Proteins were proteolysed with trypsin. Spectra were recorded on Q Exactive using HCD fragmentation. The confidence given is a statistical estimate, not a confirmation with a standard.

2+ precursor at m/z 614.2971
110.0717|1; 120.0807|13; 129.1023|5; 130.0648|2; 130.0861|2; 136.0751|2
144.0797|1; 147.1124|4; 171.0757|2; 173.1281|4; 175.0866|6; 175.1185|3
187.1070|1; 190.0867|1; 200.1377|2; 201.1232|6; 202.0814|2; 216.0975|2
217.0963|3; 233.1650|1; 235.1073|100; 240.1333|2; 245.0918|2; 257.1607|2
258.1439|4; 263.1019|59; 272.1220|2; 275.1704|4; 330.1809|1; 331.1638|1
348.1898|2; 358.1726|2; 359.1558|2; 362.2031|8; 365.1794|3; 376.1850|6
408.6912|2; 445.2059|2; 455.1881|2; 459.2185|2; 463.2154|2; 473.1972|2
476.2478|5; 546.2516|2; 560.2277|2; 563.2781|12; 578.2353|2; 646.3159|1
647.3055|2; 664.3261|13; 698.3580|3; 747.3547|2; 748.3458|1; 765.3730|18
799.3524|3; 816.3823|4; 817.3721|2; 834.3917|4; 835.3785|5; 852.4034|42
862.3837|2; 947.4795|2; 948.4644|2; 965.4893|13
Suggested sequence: DFLSTTSNSQK [99%]
Modifications: none
Calculated mass: 1226.5779 Da
Precursor error: +1.4 ppm
Explained intensity: 85%
Backbone bonds with an ion: 9 of 10
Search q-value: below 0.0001
Order taken from the database: D1-F2
Peak labels: 120.08: imm. F | 129.10: y1-H2O | 130.09: y1-NH3 | 147.11: y1 | 173.13: int. LS-CO | 201.12: int. LS | 202.08: int. SN | 216.10: int. SQ | 235.11: a2 | 245.09: b2-H2O | 257.16: y2-H2O | 258.14: y2-NH3 | 263.10: b2 | 275.17: y2 | 348.19: a3 | 358.17: b3-H2O | 362.20: y3 | 376.19: b3 | 445.21: b4-H2O | 459.22: y4-NH3 | 463.22: b4 | 476.25: y4 | 546.25: b5-H2O | 563.28: y5 | 646.32: y6-H2O | 647.31: b6-H2O | 664.33: y6 | 747.35: y7-H2O | 748.35: y7-NH3 | 765.37: y7 | 834.39: y8-H2O | 835.38: y8-NH3 | 852.40: y8 | 947.48: y9-H2O | 948.46: y9-NH3 | 965.49: y9